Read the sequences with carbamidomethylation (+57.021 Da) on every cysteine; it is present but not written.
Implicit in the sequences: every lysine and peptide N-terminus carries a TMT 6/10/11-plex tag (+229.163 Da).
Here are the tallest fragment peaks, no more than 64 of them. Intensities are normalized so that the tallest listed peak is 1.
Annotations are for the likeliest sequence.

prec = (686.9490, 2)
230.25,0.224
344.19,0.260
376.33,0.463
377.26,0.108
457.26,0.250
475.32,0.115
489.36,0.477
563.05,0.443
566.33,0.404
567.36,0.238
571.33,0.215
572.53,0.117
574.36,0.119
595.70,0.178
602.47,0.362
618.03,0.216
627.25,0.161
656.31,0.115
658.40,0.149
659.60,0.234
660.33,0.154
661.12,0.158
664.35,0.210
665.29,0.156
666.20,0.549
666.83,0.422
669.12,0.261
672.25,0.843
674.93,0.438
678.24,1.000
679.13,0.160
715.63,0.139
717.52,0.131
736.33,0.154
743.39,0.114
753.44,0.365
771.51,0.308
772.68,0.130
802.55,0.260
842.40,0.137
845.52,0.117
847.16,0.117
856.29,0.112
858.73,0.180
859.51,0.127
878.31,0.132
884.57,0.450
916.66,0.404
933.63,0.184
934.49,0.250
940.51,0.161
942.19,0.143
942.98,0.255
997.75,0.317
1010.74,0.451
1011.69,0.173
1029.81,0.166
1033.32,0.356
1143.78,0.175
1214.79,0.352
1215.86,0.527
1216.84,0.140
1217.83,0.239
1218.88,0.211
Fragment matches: [(376.33, "y1 +K"), (489.36, "y2 +L"), (602.47, "y3 +L"), (715.63, "y4 +L"), (802.55, "y5 +S"), (916.66, "y6 +N"), (1029.81, "y7 +L"), (344.19, "b1 +N"), (457.26, "b2 +L"), (571.33, "b3 +N"), (658.40, "b4 +S"), (771.51, "b5 +L"), (884.57, "b6 +L"), (997.75, "b7 +L"), (753.44, "b5-H2O"), (678.24, "p-H2O^2"), (377.26, "y1 M+1"), (772.68, "b5 M+1")]
ID: NLNSLLLK, probability 0.99
Modifications: only the fixed ones | Molecular formula: C57[13C]8H115N13[15N]2O16 | Calculated mass: 1371.8855 Da | Precursor mass error: -1.5 ppm | Matched intensity: 35% | Cleavages seen: 7 of 7 | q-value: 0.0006 | Precursor neutral mass: 1371.883 Da | Stretches of unproven order: none

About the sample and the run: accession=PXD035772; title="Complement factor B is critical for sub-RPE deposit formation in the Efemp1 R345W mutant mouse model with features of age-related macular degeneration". The sample under study is from Mus musculus. Digestion: trypsin. MS2 spectra: CID, acquired on Orbitrap Fusion Lumos. Expect fragment mass errors of up to 0.5 m/z.